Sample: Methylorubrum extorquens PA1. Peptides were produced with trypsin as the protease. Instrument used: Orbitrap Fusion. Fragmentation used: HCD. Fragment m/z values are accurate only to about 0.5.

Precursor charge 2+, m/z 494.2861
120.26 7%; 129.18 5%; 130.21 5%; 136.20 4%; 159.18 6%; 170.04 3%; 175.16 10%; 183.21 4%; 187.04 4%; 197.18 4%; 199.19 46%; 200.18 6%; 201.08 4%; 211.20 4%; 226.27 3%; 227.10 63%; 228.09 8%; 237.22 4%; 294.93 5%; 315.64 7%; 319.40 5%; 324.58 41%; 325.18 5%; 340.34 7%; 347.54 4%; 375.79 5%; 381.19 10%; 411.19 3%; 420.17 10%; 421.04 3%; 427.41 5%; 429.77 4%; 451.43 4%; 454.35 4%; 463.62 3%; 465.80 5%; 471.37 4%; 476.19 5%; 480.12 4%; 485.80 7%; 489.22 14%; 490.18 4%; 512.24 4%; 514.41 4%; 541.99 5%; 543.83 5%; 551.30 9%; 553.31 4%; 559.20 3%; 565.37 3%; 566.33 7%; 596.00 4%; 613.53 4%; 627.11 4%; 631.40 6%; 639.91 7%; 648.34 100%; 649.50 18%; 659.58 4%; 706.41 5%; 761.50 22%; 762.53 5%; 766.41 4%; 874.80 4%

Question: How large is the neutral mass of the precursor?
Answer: The neutral mass is 986.558 Da, from (m/z − 1.00728) × 2.

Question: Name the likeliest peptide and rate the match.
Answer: {"ILLPMSSAR": "near certain, 99%"}

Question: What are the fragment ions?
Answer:
| m/z | ion |
|---|---|
| 175.16 | y_1 |
| 199.19 | a_2 |
| 227.10 | b_2 |
| 324.58 | y_6++ |
| 340.34 | b_3 |
| 381.19 | y_7++ |
| 420.17 | y_4 |
| 421.04 | y_4 isotope |
| 551.30 | y_5 |
| 631.40 | y_6-NH3 |
| 648.34 | y_6 |
| 649.50 | y_6 isotope |
| 761.50 | y_7 |
| 762.53 | y_7 isotope |

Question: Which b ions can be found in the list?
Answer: b2 and b3.